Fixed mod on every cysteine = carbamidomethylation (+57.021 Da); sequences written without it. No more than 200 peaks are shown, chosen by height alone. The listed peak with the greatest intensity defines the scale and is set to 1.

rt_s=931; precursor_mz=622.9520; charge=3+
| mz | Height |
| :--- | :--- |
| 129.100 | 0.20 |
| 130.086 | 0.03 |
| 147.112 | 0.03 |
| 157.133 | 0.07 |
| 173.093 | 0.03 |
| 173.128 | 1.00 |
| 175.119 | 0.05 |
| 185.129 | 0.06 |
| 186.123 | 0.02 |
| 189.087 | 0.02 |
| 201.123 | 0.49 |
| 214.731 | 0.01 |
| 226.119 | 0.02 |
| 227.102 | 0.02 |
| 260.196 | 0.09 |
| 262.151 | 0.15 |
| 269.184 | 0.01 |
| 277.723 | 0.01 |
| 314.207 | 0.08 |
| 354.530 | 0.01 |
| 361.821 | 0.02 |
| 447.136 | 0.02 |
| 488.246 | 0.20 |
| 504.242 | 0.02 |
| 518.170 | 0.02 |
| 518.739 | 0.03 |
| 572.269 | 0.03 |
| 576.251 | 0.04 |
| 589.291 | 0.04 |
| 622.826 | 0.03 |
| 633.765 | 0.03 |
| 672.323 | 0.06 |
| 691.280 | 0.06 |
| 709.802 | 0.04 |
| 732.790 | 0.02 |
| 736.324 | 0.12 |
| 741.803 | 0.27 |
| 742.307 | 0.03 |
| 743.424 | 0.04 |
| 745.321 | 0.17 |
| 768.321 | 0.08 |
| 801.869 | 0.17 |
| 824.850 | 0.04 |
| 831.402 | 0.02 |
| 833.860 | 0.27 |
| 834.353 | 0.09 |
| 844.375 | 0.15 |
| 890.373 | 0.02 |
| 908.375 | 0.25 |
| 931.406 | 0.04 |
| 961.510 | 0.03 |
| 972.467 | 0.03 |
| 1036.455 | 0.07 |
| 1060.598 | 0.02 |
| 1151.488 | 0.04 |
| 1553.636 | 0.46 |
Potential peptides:
1. TVIATDDDKGDM[+15.9949]TPESR: 99%
Theoretical neutral mass: 1865.8313 Da; Precursor mass error: +1.5 ppm; Bonds covered: 13 of 16; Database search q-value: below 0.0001; Taxon: Sordaria macrospora
Fragment matches: 175.119 y1 +R, 262.151 y2 +S, 488.246 y4 +PE, 589.291 y5 +T, 736.324 y6 +M[+15.9949], 908.375 y8 +GD, 518.739 y9^2+ +K, 1151.488 y10 +D, 576.251 y10^2+, 633.765 y11^2+ +D, 691.280 y12^2+ +D, 741.803 y13^2+ +T, 1553.636 y14 +A, 833.860 y15^2+ +I, 201.123 b2 +TV, 314.207 b3 +I, 572.269 y5-17, 844.375 y8-64, 890.373 y8-18, 972.467 y9-64, 709.802 y13-64^2+, 732.790 y13-18^2+, 768.321 y14-18^2+, 801.869 y15-64^2+, 824.850 y15-18^2+, 173.128 a2, 157.133 IA-28 internal, 173.093 AT internal, 185.129 IA internal, 186.123 KG internal, 227.102 PE internal, 447.136 TDDD internal, 742.307 y13^2+ M+1

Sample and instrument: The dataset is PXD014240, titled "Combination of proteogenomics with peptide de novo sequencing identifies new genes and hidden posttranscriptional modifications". Species: Sordaria macrospora. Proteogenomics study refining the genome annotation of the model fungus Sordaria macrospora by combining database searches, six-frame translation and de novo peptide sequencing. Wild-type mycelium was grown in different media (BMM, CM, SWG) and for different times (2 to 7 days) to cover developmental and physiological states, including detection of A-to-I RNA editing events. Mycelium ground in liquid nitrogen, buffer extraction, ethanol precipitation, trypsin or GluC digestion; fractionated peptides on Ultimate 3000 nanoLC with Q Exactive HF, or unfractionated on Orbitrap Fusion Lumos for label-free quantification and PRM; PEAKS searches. Sample conditions: strain: R19027 (wild type); genotype: wild type; genome: PRJNA391581; material: mycelium; time: 7 days; medium: BMM liquid medium; method: trypsin digestion, pH 8. Proteins were subjected to digestion with trypsin.